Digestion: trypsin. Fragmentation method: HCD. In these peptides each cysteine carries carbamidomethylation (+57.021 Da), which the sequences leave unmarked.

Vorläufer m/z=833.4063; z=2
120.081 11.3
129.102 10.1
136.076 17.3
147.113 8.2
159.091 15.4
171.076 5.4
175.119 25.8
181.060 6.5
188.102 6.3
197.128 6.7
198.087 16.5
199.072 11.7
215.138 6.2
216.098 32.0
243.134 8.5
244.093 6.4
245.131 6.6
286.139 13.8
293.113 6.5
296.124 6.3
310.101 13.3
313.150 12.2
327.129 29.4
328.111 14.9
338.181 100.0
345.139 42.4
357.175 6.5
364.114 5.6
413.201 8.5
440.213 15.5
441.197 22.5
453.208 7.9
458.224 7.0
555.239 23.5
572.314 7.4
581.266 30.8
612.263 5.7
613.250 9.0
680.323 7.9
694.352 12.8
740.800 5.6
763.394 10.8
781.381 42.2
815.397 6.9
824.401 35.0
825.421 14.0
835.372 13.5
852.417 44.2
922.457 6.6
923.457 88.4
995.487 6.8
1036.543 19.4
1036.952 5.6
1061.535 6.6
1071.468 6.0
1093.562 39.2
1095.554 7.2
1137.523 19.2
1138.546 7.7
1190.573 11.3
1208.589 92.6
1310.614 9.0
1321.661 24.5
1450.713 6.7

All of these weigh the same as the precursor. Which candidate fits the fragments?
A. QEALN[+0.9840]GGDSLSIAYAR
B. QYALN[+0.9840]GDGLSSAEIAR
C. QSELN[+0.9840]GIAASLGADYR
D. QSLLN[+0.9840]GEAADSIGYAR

Answer: C
Matched b and y ions by option: 1 for A, 2 for B, 16 for C and 6 for D.

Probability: 99%
Fragment ions: immonium Y 136.076; y1 175.119; a2 188.102; b2-H2O 198.087; b2-NH3 199.072; int. EL-CO 215.138; b2 216.098; int. EL 243.134; int. GAD 244.093; int. LN[+0.9840]G 286.139; b3-H2O 327.129; b3-NH3 328.111; y2 338.181; b3 345.139; int. N[+0.9840]GIA 357.175; b4-H2O 440.213; b4-NH3 441.197; y3 453.208; b4 458.224; b5-H2O 555.239; y5 581.266; b6-H2O 612.263; b6-NH3 613.250; y6 694.352; y7 781.381; precursor-H2O²⁺ 824.401; y8 852.417; y9 923.457; y10 1036.543; y11 1093.562; y12-H2O 1190.573; y12 1208.589; b14-H2O 1310.614; y13 1321.661; y14 1450.713